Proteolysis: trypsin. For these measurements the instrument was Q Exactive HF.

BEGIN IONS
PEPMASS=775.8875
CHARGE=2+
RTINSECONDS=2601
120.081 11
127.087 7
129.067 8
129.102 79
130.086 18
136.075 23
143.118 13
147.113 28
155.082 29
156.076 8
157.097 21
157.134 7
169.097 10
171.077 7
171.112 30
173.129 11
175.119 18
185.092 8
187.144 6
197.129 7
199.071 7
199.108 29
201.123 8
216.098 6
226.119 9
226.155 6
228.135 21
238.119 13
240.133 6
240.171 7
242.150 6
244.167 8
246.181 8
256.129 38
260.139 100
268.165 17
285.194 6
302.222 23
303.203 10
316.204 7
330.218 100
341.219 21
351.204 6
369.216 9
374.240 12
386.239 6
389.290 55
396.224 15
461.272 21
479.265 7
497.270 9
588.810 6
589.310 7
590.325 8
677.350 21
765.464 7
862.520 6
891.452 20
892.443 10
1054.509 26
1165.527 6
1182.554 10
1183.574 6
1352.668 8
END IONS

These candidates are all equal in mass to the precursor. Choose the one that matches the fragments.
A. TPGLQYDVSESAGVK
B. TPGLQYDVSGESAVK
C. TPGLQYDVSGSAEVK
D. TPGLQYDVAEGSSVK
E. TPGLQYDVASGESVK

The peptide is TPGLQYDVSESAGVK (A). Matched ions (b and y): 15 for A, 12 for B, 12 for C, 11 for D and 11 for E.

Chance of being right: 0.99
Matched peaks: [(147.113, "y1"), (246.181, "y2"), (303.203, "y3"), (374.240, "y4"), (461.272, "y5"), (590.325, "y6"), (677.350, "y7"), (891.452, "y9"), (1054.509, "y10"), (1182.554, "y11"), (1352.668, "y13"), (199.108, "b2"), (256.129, "b3"), (369.216, "b4"), (497.270, "b5"), (129.102, "y1-H2O"), (130.086, "y1-NH3"), (285.194, "y3-H2O"), (1165.527, "y11-NH3"), (238.119, "b3-H2O"), (351.204, "b4-H2O"), (479.265, "b5-H2O"), (171.112, "a2"), (228.135, "a3"), (341.219, "a4"), (216.098, "internal-SAG"), (268.165, "internal-PGL"), (396.224, "internal-PGLQ"), (136.075, "immonium Y")]